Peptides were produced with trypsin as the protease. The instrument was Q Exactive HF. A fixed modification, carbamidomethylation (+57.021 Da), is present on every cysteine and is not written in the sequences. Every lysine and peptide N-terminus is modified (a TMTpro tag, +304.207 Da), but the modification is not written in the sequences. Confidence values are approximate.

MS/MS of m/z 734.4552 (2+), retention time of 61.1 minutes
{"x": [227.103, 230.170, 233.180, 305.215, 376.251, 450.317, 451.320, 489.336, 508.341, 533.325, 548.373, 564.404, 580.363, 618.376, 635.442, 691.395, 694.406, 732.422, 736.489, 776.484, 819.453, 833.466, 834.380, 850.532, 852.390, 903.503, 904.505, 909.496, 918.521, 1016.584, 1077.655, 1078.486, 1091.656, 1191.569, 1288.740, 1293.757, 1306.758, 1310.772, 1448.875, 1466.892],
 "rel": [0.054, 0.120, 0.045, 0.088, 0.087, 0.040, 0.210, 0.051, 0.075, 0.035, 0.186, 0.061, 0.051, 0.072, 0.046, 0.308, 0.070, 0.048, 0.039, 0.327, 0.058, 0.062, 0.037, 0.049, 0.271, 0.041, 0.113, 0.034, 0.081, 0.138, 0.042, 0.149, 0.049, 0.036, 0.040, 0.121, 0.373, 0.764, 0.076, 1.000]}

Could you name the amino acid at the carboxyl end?
It is lysine (K).

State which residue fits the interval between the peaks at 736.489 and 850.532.
Gap 114.043: asparagine (N), residue mass 114.043.

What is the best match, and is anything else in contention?
ALENTAIK, firm

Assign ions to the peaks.
305.215 [whole tag] | 376.251 [b1+] | 451.320 [y1+] | 489.336 [b2+] | 564.404 [y2+] | 618.376 [b3+] | 635.442 [y3+] | 732.422 [b4+] | 736.489 [y4+] | 833.466 [b5+] | 850.532 [y5+] | 904.505 [b6+]

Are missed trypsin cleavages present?
No.